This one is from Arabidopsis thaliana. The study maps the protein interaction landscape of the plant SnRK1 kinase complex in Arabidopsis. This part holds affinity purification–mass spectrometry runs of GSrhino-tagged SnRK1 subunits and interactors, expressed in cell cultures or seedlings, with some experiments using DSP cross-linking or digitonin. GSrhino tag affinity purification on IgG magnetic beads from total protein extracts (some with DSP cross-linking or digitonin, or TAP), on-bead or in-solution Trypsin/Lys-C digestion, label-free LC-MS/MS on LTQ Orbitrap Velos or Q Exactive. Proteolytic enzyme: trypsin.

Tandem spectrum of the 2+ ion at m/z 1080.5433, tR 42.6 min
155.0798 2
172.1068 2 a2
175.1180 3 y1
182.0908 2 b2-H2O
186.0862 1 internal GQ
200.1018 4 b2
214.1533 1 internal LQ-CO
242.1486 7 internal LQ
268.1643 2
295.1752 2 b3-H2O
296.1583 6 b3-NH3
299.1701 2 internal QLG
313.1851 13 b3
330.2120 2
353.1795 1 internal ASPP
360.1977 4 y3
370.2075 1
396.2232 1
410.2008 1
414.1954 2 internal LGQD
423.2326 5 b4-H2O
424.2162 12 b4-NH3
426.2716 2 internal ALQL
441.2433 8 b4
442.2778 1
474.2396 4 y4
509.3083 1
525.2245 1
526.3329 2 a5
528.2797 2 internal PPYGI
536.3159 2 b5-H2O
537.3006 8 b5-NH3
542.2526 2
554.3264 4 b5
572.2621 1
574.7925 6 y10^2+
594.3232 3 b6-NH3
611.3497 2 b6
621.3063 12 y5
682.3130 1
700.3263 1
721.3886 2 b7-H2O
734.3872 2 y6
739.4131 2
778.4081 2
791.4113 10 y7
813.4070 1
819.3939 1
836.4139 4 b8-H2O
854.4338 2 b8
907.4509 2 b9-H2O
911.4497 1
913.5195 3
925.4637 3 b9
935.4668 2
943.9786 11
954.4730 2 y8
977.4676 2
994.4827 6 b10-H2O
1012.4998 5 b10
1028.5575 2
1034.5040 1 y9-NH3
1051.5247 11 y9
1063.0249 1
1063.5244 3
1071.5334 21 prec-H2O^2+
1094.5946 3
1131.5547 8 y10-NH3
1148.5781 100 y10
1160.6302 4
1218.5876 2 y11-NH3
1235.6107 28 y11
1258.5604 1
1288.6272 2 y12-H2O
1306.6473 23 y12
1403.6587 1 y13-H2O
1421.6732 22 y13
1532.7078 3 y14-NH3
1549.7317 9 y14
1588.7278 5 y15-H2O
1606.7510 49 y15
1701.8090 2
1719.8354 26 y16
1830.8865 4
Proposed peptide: QALQLGQDASPPYGIFNGQR
Posterior probability: 99%
Calculated mass: 2159.0760 Da
Backbone bonds with an ion: 17 of 19
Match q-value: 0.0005
Observed mass: 2159.072 Da
Order not shown by the fragments: Q1-A2, G18-Q19